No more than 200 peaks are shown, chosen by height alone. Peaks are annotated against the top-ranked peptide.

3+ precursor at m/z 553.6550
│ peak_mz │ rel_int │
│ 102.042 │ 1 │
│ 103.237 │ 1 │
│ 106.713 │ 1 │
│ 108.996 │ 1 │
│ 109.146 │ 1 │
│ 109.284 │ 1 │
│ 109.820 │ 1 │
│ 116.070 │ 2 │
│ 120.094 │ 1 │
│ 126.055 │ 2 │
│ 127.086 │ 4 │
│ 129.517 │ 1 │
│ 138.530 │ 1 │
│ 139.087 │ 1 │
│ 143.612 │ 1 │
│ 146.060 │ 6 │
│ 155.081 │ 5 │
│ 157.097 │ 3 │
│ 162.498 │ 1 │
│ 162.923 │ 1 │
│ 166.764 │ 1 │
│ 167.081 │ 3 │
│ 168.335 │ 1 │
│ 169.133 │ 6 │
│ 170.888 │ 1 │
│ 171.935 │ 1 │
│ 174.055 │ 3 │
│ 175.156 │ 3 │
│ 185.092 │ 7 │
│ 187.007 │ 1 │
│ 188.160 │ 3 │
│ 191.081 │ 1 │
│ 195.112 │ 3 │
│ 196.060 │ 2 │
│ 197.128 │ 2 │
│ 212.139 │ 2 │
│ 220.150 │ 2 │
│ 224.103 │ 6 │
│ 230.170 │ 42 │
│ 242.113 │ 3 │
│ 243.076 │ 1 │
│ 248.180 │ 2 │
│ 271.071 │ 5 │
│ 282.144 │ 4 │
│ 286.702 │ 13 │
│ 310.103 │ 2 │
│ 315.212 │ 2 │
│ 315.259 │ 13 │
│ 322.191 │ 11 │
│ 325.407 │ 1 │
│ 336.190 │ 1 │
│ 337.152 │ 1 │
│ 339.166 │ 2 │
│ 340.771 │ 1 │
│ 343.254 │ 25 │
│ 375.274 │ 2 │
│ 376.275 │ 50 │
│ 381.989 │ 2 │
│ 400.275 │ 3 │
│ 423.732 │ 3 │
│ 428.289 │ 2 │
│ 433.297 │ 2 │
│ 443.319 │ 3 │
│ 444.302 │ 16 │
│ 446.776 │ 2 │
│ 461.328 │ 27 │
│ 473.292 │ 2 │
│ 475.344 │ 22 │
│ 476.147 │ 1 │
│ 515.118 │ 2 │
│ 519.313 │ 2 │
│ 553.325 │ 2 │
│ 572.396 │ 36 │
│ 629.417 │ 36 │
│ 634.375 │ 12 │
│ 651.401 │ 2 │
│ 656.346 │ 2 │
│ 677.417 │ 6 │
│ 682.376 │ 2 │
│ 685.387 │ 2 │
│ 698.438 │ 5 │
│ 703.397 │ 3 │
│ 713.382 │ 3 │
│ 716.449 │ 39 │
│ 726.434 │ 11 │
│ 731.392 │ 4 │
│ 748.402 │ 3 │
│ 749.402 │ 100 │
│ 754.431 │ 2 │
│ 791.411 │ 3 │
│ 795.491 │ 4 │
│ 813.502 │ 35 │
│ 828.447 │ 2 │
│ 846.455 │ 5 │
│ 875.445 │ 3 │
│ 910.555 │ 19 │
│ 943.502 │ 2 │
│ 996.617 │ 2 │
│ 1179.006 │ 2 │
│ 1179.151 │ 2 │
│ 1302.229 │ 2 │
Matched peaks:
int GP-CO: 127.086
int GP: 155.081
int PS-CO: 157.097
int PS-H2O: 167.081
int PV-CO: 169.133
int PS: 185.092
int PP: 195.112
int PV: 197.128
int PSG-H2O: 224.103
tag ion: 230.170
int PSG: 242.113
int PPS: 282.144
y3++: 286.702
y4++: 315.212
a1: 315.259
int PPSG: 339.166
b1: 343.254
y1: 376.275
b2: 444.302
y7-H2O++: 446.776
y2: 475.344
y3: 572.396
y4: 629.417
b3: 634.375
y5-H2O: 698.438
y5: 716.449
b4-H2O: 731.392
b4: 749.402
y6-H2O: 795.491
y6: 813.502
b5-H2O: 828.447
b5: 846.455
y7: 910.555
b6: 943.502
Proposed peptide: [TMT6plex]-ITW[Trp->Kynurenin]DPPSGPVK[TMT6plex]
Conf.: probable
Runners-up: nothing close
Modified residues: a TMT 6/10/11-plex tag on the N-terminus, oxidation to kynurenine on W3 and a TMT 6/10/11-plex tag on K11 | Calculated mass: 1657.9445 Da | Error: -0.8 ppm | Explained intensity: 76% | Bond coverage: 10 of 10 | Residues the ladder does not order: none

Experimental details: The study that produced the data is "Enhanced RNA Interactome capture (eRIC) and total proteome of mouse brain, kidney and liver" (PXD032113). The material is from Mus musculus. Sample details: strain: C57BL/6J; genotype: wild type. The protease used was trypsin. Spectra were acquired on Orbitrap Fusion Lumos.